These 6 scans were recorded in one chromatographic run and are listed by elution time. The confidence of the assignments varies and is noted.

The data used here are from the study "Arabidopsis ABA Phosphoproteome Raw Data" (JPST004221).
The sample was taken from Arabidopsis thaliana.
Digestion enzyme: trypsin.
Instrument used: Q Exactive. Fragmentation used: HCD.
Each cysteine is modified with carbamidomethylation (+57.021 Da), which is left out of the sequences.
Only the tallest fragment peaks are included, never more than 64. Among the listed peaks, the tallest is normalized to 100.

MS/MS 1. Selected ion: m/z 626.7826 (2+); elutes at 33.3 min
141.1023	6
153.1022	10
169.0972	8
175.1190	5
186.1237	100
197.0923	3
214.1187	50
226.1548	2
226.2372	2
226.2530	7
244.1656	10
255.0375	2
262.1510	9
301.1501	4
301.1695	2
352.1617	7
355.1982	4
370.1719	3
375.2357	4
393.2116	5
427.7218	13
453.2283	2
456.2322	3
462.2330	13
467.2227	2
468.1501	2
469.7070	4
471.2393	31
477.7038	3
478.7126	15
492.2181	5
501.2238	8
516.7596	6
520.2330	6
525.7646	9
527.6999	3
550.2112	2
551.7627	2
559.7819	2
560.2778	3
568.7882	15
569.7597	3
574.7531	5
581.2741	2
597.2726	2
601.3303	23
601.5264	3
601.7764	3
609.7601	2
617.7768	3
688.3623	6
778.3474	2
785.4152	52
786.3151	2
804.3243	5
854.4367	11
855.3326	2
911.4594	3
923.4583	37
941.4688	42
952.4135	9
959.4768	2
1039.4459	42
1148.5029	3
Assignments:
175.1190 y1+ +R
262.1510 y2+ +S
375.2357 y3+ +I
601.3303 y5+ +PE
301.1695 y5++
688.3623 y6+ +S
785.4152 y7+ +P
393.2116 y7++
952.4135 y8+ +S[+79.9663]
1039.4459 y9+ +S
569.7597 y10++ +V
214.1187 b2+ +NV
301.1501 b3+ +S
468.1501 b4+ +S[+79.9663]
854.4367 y8-H3PO4+
427.7218 y8-H3PO4++
941.4688 y9-H3PO4+
471.2393 y9-H3PO4++
197.0923 b2-NH3+
370.1719 b4-H3PO4+
467.2227 b5-H3PO4+
186.1237 a2+
617.7768 precursor-H2O++
255.0375 internal SS[+79.9663]
Rank 1: NVSS[+79.9663]PSPEISR
Conf.: very strong
PTMs: phosphorylation on S4
Mass error: +0.8 ppm
Explained intensity: 65%
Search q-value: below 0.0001
Stretches of unproven order: P7-E8

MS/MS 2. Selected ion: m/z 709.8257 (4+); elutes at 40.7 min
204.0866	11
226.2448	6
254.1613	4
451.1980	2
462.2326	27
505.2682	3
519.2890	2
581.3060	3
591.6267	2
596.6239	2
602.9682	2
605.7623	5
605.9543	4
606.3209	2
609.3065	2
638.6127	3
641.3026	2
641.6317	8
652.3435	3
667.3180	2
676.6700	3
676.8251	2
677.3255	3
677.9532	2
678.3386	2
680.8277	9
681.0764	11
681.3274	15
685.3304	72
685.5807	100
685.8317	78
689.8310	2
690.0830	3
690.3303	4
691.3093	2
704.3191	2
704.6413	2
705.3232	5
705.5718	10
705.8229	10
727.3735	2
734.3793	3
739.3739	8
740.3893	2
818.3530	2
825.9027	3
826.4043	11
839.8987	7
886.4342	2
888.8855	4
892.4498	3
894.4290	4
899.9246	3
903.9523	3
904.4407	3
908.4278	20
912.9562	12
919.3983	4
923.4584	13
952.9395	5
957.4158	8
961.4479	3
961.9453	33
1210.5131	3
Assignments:
581.3060 y5+
652.3435 y6+ +A
739.3739 y7+ +S
826.4043 y8+ +S
923.4584 y9+ +P
462.2326 y9++
505.2682 y14+++
591.6267 y17+++ +SGD
254.1613 b2+ +RP
888.8855 b16++
957.4158 b17++ +H
638.6127 b17+++
691.3093 b13-H3PO4++
839.8987 b16-H3PO4++
908.4278 b17-H3PO4++
685.3304 precursor-H3PO4++++
705.3232 precursor-H2O++++
705.5718 precursor-NH3++++
685.5807 precursor-H3PO4++++ 13C
685.8317 precursor-H3PO4++++ 13C2
705.8229 precursor-NH3++++ 13C
Rank 1: RPNAS[+79.9663]ENQSSGDRPSLHPSSASAFTR
Conf.: weak
Lower-ranked matches: RPNASENQS[+79.9663]SGDRPSLHPSSASAFTR (very weak); RPNASENQSS[+79.9663]GDRPSLHPSSASAFTR (very weak)

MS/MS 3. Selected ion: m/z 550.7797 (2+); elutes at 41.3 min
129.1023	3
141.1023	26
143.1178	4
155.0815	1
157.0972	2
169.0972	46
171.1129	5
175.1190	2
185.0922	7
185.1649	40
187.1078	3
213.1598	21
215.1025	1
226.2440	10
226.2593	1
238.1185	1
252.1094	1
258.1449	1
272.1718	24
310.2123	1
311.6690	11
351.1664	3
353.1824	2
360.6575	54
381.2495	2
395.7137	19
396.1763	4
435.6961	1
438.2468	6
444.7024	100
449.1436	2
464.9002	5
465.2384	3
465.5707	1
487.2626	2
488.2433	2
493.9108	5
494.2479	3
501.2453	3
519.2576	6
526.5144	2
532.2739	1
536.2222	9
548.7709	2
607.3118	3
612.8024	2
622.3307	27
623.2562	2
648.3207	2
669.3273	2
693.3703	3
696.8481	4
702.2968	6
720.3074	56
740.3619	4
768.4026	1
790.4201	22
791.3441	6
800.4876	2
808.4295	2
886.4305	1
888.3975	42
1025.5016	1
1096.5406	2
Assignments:
175.1190 y1+ +R
272.1718 y2+ +P
536.2222 y4+ +PS[+79.9663]
623.2562 y5+ +S
720.3074 y6+ +P
360.6575 y6++
791.3441 y7+ +A
396.1763 y7++
888.3975 y8+ +P
444.7024 y8++
501.2453 y9++ +I
213.1598 b2+ +VI
310.2123 b3+ +P
381.2495 b4+ +A
438.2468 y4-H3PO4+
622.3307 y6-H3PO4+
702.2968 y6-H2O+
311.6690 y6-H3PO4++
693.3703 y7-H3PO4+
790.4201 y8-H3PO4+
395.7137 y8-H3PO4++
435.6961 y8-H2O++
185.1649 a2+
141.1023 internal PA-CO
157.0972 internal PS-CO
169.0972 internal PA
185.0922 internal PS
353.1824 internal PAPS
449.1436 internal PSPS[+79.9663]
Rank 1: VIPAPSPS[+79.9663]PR
Conf.: very strong
PTMs: phosphorylation on S8
Mass error: +1.9 ppm
Explained intensity: 85%
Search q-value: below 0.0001
Stretches of unproven order: P7-S8

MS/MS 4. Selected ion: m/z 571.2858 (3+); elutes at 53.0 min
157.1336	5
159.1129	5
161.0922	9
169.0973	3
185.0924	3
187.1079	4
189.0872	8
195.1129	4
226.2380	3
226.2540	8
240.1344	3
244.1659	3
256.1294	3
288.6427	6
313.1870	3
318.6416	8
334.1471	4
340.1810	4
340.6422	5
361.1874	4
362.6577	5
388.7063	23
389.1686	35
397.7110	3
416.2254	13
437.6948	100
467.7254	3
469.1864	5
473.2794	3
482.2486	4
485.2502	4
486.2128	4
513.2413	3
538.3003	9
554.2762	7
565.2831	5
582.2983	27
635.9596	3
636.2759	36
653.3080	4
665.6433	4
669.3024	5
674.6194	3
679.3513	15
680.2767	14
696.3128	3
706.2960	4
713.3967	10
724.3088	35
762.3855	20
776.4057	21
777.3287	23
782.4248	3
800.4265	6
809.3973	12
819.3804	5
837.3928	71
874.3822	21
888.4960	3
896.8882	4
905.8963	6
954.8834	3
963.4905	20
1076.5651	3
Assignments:
244.1659 y2+ +PK
636.2759 y5+ +PQS[+79.9663]
318.6416 y5++
762.3855 y13++
189.0872 b2+ +ST
800.4265 b8+
963.4905 b9+ +Y
482.2486 b9++
1076.5651 b10+ +I
313.1870 y3-H3PO4+
538.3003 y5-H3PO4+
713.3967 y13-H3PO4++
161.0922 a2+
565.2831 precursor-H2O+++
Rank 1: STGSRPLTYIPQS[+79.9663]PK
Conf.: strong
PTMs: phosphorylation on S13
Mass error: +0.8 ppm
Explained intensity: 20%
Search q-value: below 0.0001
Stretches of unproven order: S1-T2, G3-T8, P11-S13, P14-K15

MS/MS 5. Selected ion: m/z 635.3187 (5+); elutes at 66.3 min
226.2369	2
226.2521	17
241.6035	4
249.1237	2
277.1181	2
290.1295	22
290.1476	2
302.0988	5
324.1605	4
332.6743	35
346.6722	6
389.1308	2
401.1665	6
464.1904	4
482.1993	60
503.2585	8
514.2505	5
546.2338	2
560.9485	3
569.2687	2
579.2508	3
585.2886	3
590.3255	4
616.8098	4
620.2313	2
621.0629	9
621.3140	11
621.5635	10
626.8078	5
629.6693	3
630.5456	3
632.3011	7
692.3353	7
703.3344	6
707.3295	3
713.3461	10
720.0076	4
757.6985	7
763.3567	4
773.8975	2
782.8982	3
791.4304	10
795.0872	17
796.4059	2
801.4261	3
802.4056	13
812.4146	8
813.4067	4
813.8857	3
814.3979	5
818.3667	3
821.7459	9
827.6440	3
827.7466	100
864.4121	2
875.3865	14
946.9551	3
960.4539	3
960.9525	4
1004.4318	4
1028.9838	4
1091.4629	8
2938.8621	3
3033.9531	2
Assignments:
590.3255 y5+
802.4056 y7+ +PD
626.8078 y10++ +IRT[+79.9663]
763.3567 y13++ +SGE
960.4539 y17++
1028.9838 y18++ +H
720.0076 y19+++ +T
757.6985 y20+++ +L
827.7466 y22+++ +PL
482.1993 b4+
241.6035 b4++
579.2508 b5+ +P
290.1295 b5++
692.3353 b6+ +I
346.6722 b6++
464.1904 b4-H2O+
960.9525 y17++ 13C
Rank 1: HESQPIPLLTHGHTVSGEIRT[+79.9663]PDTQSVR
Conf.: strong
Lower-ranked matches: HESQPIPLLTHGHTVS[+79.9663]GEIRTPDTQSVR (very weak)
PTMs: phosphorylation on T21
Mass error: +3.4 ppm
Explained intensity: 47%
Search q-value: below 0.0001
Stretches of unproven order: H1-Q4, P7-L8, G12-V15, S16-E18, I19-T21, P22-D23, T24-R28

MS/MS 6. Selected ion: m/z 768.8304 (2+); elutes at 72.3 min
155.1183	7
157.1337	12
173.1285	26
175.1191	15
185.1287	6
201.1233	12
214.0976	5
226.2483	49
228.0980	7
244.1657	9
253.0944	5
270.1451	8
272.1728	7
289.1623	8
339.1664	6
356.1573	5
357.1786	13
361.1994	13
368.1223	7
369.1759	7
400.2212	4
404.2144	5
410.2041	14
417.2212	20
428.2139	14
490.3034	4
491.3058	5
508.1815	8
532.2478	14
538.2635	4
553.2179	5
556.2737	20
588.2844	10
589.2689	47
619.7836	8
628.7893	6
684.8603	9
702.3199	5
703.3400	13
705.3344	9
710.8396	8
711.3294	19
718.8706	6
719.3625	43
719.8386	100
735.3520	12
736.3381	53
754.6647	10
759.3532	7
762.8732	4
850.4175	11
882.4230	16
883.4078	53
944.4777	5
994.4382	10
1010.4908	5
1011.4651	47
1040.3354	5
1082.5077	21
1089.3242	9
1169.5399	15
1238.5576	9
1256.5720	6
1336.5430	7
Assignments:
1082.5077 y10+
1169.5399 y11+ +S
1336.5430 y12+ +S[+79.9663]
201.1233 b2+ +SL
368.1223 b3+ +S[+79.9663]
1011.4651 b10+
994.4382 y9-NH3+
1238.5576 y12-H3PO4+
619.7836 y12-H3PO4++
270.1451 b3-H3PO4+
357.1786 b4-H3PO4+
428.2139 b5-H3PO4+
508.1815 b5-H2O+
173.1285 a2+
719.8386 precursor-H3PO4++
Rank 1: SLS[+79.9663]SASTILAPDS[+79.9663]K
Conf.: weak
Lower-ranked matches: S[+79.9663]LSSASTILAPDS[+79.9663]K (very weak)